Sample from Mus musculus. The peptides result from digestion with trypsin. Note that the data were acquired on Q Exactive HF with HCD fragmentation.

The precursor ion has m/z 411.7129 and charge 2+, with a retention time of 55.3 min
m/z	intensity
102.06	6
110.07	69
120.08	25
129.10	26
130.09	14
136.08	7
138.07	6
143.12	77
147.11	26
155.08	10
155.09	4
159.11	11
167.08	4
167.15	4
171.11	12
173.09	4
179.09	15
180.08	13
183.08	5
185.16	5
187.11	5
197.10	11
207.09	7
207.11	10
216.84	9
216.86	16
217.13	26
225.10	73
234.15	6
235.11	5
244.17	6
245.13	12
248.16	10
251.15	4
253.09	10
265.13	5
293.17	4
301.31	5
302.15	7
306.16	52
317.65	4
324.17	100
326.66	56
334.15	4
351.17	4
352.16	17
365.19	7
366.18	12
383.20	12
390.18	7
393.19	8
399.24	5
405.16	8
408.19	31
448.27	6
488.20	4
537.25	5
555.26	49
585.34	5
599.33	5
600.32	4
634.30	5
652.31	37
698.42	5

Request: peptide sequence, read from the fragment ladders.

The neutral mass is 821.411 Da for the 2+ precursor at m/z 411.7129.

Starting from water plus a proton (19.018), the y series reads from the C-terminus:
y1 147.11: +128.09 = K
y2 248.16: +101.05 = T
y3 351.17: +103.01 = C
y4 408.19: +57.02 = G
y5 555.26: +147.07 = F
y6 652.31: +97.05 = P
Last y ion to whole peptide (MH+): 170.11 = maybe A + V, or G + L/I; order not shown

Putting the steps together: <170.11>PFGCTK. This is not a full sequence.

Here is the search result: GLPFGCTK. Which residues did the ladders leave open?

The gap of 170.11 is GL, calculated 170.106.
Calculated mass 821.411 Da; observed 821.411 Da.

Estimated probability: 0.99
Marked peaks: 120.08 is immonium F, 129.10 is y(1)-H2O, 130.09 is y(1)-NH3, 143.12 is a(2), 147.11 is y(1), 171.11 is b(2), 248.16 is y(2), 302.15 is int. PFG, 317.65 is y(6)-H2O(2+), 326.66 is y(6)(2+), 351.17 is y(3), 383.20 is y(7)(2+), 390.18 is y(4)-H2O, 405.16 is int. PFGC, 408.19 is y(4), 537.25 is y(5)-H2O, 555.26 is y(5), 634.30 is y(6)-H2O, 652.31 is y(6)